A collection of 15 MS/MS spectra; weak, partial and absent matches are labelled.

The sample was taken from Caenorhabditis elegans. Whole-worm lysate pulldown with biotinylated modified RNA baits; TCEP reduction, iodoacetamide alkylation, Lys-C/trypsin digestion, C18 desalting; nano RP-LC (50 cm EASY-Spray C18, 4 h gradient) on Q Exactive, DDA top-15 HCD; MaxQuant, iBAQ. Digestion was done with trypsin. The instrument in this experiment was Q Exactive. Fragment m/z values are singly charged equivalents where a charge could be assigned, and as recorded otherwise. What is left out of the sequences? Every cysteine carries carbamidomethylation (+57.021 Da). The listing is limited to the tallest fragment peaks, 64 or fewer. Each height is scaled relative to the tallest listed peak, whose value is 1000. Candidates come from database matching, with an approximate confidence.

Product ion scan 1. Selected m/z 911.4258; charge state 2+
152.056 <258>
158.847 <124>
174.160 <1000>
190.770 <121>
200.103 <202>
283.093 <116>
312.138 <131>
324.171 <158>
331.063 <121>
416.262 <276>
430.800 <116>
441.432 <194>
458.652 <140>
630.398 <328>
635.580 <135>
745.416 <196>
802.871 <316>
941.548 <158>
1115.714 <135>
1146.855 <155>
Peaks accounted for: 416.262 (y3 +LQR) | 630.398 (y5 +TI) | 745.416 (y6 +D) | 200.103 (b2 +AQ) | 802.871 (y13-H2O²⁺)
Suggested sequence: AQQDNM(+15.99)EMLDTILQR (low); AQQDNMEM(+15.99)LDTILQR (low)
Protein: Saccharopine dehydrogenase (aass-1, U4PFH6) | Location: 121-135 | Observed mass: 1820.837 Da

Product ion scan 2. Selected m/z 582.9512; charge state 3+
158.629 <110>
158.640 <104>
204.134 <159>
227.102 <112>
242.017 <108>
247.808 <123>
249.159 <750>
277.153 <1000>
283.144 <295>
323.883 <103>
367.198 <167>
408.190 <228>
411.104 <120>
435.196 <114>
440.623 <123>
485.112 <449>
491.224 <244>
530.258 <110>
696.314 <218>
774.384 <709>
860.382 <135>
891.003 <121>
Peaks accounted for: 204.134 (y2 +GK) | 367.198 (y3 +Y) | 530.258 (y4 +Y) | 774.384 (y6 +PF) | 277.153 (b2 +IY) | 249.159 (a2) | 227.102 (int(PE)) | 408.190 (int(PFY))
Suggested sequence: IYIPEDNQPFYYGK (high)
Modifications: none | Formula: C84H115N17O24 | Matched intensity: 58% | Protein: Fatty acid synthase (fasn-1, P91871) | Location: 1004-1017 | Observed mass: 1745.832 Da

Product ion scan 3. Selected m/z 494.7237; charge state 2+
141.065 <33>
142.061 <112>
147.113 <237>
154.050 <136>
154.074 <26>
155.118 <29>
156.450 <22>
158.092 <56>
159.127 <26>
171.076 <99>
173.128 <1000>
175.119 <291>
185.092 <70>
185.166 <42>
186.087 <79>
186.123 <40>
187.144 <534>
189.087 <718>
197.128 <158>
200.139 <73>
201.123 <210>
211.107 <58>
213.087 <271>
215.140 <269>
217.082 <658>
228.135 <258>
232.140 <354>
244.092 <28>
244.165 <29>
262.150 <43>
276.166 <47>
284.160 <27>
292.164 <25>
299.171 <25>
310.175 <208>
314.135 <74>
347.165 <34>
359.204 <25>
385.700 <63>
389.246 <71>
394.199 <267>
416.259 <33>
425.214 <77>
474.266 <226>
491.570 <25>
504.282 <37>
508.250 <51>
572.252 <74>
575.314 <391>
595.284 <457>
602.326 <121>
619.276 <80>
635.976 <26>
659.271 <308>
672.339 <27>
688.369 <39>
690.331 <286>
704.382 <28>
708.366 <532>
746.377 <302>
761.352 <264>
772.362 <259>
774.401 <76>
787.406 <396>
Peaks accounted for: 175.119 (y1 +R) | 262.150 (y2 +S) | 425.214 (y3 +Y) | 572.252 (y4 +M(+15.99)) | 659.271 (y5 +S) | 772.362 (y6 +L) | 217.082 (b2 +SE) | 158.092 (y1-NH3) | 508.250 (y4-CH4SO) | 595.284 (y5-CH4SO) | 708.366 (y6-CH4SO) | 189.087 (a2)
Suggested sequence: SELSM(+15.99)YSR (very high)
Modifications: oxidation on M5 | Formula: C40H65N11O16S | Matched intensity: 32% | Protein: DNA repair protein brc-2 (brc-2, G5EG86) | Location: 292-299 | Observed mass: 987.433 Da

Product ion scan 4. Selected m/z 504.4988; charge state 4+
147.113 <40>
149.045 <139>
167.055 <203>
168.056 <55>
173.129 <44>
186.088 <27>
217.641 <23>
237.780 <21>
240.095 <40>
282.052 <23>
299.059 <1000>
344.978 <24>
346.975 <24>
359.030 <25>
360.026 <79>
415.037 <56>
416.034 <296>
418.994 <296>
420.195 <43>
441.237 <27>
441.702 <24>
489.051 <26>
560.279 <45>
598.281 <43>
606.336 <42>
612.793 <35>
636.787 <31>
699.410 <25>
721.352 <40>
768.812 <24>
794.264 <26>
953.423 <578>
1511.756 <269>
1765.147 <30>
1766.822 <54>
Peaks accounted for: 147.113 (y1 +K) | 606.336 (y5) | 721.352 (y6 +D) | 420.195 (b7²⁺) | 953.423 (b8 +N) | 598.281 (b10²⁺ +LE)
Suggested sequence: HREMDGLNLEVDTMVQK (high)
Modifications: none | Formula: C83H139N25O29S2 | Matched intensity: 21% | Protein: ATP-dependent RNA helicase (CELE_F55F8.2, P91340) | Location: 622-638 | Observed mass: 2013.966 Da

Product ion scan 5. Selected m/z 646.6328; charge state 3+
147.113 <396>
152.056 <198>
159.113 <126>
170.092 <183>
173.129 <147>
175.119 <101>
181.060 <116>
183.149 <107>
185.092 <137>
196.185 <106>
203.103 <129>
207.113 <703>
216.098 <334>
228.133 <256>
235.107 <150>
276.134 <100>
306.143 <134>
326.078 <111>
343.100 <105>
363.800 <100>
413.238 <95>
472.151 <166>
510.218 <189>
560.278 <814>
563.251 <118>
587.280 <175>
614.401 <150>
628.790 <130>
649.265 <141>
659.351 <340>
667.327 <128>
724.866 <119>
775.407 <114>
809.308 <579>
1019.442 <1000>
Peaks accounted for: 175.119 (y1 +R) | 649.265 (y5) | 809.308 (y6 +C) | 1019.442 (y8 +PL) | 510.218 (y8²⁺) | 235.107 (b2 +SF) | 306.143 (b3 +A) | 587.280 (b6-H2O) | 207.113 (a2)
Suggested sequence: SFAELGVSQPLCDACQR (high)
Modifications: only the fixed ones | Formula: C80H128N24O28S2 | Matched intensity: 40% | Protein: Putative ATP-dependent RNA helicase T26G10.1 (T26G10.1, P34580) | Location: 45-61 | Observed mass: 1936.877 Da

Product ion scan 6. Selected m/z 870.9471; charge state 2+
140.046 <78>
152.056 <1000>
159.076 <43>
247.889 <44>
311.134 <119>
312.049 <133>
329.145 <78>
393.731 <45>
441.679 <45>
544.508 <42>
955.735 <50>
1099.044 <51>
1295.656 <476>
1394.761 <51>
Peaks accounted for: 1295.656 (y13) | 1394.761 (y14 +V) | 159.076 (b2 +SA) | 329.145 (b4-H2O)
Suggested sequence: SASTVTSSATITTLDSAK (low)
Observed mass: 1739.880 Da

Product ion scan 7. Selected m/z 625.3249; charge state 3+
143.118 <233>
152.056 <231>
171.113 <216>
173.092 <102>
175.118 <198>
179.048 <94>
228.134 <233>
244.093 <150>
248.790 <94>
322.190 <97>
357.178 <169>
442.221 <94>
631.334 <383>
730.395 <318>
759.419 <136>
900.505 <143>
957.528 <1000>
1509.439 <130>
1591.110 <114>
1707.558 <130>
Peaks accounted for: 175.118 (y1 +R) | 631.334 (y5) | 730.395 (y6 +V) | 900.505 (y8 +GI) | 957.528 (y9 +G) | 171.113 (b2 +VA) | 143.118 (a2) | 173.092 (int(AT)) | 228.134 (int(NI))
Suggested sequence: VATEMGTNIGGIVGYHVR (high)
Modifications: none | Formula: C81H132N24O25S | Matched intensity: 66% | Protein: RNA helicase (let-355, O01598) | Location: 226-243 | Observed mass: 1872.953 Da

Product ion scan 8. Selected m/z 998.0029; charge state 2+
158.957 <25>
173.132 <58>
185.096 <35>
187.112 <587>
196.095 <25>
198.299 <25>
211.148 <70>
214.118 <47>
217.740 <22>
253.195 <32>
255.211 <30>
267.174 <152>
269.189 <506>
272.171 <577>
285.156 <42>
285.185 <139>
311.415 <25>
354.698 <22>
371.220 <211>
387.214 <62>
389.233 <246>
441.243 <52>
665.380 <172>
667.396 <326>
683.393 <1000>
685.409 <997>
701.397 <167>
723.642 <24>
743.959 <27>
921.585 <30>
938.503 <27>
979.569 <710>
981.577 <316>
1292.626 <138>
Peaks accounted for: 272.171 (y2 +PR) | 1292.626 (y12) | 214.118 (b3 +AAA) | 285.156 (b4 +A) | 441.243 (b6 +VG)
Suggested sequence: AAAAVGYVGAGTVEFIMDPR (high)
Modifications: none | Formula: C89H139N23O27S | Matched intensity: 12% | Protein: Methylcrotonoyl-CoA carboxylase subunit alpha, mitochondrial (mccc-1, O45430) | Location: 279-298 | Observed mass: 1993.991 Da

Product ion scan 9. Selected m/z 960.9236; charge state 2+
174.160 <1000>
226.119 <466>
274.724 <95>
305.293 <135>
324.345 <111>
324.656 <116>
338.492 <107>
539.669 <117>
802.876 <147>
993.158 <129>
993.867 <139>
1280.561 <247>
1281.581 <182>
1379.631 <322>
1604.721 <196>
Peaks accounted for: 1280.561 (y9) | 1379.631 (y10 +V) | 1604.721 (y12 +PQ) | 802.876 (y12²⁺)
Suggested sequence: GSGDPQVDDYYYVTWR (low)
Observed mass: 1919.833 Da

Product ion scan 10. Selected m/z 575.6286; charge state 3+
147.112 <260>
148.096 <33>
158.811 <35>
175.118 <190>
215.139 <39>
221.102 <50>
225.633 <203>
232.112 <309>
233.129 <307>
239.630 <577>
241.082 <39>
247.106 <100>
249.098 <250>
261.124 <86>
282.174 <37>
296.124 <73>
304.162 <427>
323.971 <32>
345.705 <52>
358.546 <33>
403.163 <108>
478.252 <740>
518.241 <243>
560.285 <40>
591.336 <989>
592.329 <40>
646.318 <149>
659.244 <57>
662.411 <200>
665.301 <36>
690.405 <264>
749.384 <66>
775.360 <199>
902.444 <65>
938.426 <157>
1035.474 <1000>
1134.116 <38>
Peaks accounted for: 175.118 (y1 +R) | 304.162 (y2 +E) | 646.318 (y5 +QVD) | 775.360 (y6 +E) | 938.426 (y7 +Y) | 1035.474 (y8 +P) | 518.241 (y8²⁺) | 478.252 (b4) | 239.630 (b4²⁺) | 591.336 (b5 +L) | 690.405 (b6 +V) | 345.705 (b6²⁺) | 662.411 (a6) | 233.129 (int(PY-CO)) | 261.124 (int(PY))
Suggested sequence: RSPHLVPYEQVDER (very high)
Modifications: none | Formula: C75H117N23O24 | Matched intensity: 74% | Observed mass: 1723.864 Da

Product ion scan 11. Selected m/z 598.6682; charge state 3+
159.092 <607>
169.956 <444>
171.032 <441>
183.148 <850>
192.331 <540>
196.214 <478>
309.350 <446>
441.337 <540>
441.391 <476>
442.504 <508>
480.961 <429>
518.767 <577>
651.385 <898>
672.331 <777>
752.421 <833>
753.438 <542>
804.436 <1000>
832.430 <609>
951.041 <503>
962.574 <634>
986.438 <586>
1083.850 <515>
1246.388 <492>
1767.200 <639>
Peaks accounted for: 651.385 (y5) | 752.421 (y6 +T) | 962.574 (y8 +PL) | 832.430 (b7) | 804.436 (a7)
Suggested sequence: NRVEYGLPLTILSYR (low)
Observed mass: 1792.983 Da

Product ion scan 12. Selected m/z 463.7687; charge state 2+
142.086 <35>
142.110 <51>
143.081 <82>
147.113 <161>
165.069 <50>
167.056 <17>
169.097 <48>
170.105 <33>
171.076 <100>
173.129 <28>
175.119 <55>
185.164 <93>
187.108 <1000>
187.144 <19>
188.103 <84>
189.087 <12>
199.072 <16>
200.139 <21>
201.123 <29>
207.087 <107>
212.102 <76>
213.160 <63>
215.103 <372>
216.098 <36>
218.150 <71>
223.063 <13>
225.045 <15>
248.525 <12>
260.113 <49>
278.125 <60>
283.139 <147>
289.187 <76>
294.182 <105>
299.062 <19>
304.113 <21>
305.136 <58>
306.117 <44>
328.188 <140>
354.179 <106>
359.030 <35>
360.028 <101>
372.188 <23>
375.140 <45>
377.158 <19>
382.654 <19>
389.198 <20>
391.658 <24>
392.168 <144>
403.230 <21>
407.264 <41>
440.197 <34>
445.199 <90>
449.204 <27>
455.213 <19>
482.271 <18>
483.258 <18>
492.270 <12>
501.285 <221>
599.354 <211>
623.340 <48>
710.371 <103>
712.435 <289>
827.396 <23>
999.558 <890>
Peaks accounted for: 147.113 (y1 +K) | 218.150 (y2 +A) | 289.187 (y3 +A) | 403.230 (y4 +N) | 599.354 (y6 +VP) | 712.435 (y7 +L) | 215.103 (b2 +DV) | 328.188 (b3 +L) | 200.139 (y2-H2O) | 201.123 (y2-NH3) | 483.258 (y5-NH3) | 187.108 (a2) | 283.139 (int(PNA)) | 354.179 (int(PNAA))
Suggested sequence: DVLVPNAAK (very high)
Modifications: none | Formula: C41H71N11O13 | Matched intensity: 44% | Observed mass: 925.523 Da

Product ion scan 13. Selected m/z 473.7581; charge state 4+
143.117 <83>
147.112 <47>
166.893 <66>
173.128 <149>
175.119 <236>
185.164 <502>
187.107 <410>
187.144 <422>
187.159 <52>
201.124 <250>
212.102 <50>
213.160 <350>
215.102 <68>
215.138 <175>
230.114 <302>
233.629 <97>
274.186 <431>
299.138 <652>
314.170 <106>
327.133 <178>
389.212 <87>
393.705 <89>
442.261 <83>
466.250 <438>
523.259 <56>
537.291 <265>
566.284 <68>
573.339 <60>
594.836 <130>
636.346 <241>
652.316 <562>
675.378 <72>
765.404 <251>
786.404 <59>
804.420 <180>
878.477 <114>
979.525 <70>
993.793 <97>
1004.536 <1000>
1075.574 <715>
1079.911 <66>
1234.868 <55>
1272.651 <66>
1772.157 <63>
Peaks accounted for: 147.112 (y1 +K) | 675.378 (y5) | 804.420 (y6 +E) | 1004.536 (y8 +SL) | 1075.574 (y9 +A) | 594.836 (y10²⁺ +I) | 213.160 (b2 +VL) | 442.261 (b4 +TQ) | 786.404 (y6-H2O) | 393.705 (y6-H2O²⁺) | 185.164 (a2)
Suggested sequence: VLTQFDIASLEEDRKK (very high)
Modifications: none | Formula: C83H138N22O28 | Matched intensity: 34% | Protein: Medium-chain acyl-CoA ligase ACSF2, mitochondrial (acs-1, Q9UAV8) | Location: 11-26 | Observed mass: 1891.003 Da

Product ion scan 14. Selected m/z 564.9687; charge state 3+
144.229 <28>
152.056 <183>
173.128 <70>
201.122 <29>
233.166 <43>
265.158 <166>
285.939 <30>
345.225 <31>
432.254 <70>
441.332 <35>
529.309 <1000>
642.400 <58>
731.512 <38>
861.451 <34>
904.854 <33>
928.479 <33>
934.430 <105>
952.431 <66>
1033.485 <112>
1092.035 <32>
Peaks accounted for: 345.225 (y3 +LGR) | 432.254 (y4 +S) | 529.309 (y5 +P) | 265.158 (y5²⁺) | 642.400 (y6 +I) | 952.431 (b8) | 934.430 (b8-H2O) | 1033.485 (b9-H2O) | 201.122 (a2)
Suggested sequence: LDQEHVETVIPSLGR (high)
Modifications: none | Formula: C73H121N21O25 | Matched intensity: 75% | Protein: DNA/RNA-binding protein Kin17 WH-like domain-containing protein (dxbp-1, Q9XWF2) | Location: 339-353 | Observed mass: 1691.884 Da

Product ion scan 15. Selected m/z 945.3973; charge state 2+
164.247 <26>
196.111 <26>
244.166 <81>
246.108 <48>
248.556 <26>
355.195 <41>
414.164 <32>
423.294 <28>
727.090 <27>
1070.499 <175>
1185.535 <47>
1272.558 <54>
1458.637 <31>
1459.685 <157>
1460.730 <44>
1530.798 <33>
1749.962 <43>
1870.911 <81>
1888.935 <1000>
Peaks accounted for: 244.166 (y2 +PK) | 1070.499 (y9) | 1185.535 (y10 +D) | 1272.558 (y11 +S) | 355.195 (y3-H2O) | 414.164 (b5-H2O) | 246.108 (a3)
Suggested sequence: DASGTGESDPDEENIEPK (high)
Modifications: none | Formula: C75H116N20O37 | Matched intensity: 24% | Protein: FACT complex subunit ssrp1-B (hmg-3, O01683) | Location: 509-526 | Observed mass: 1888.780 Da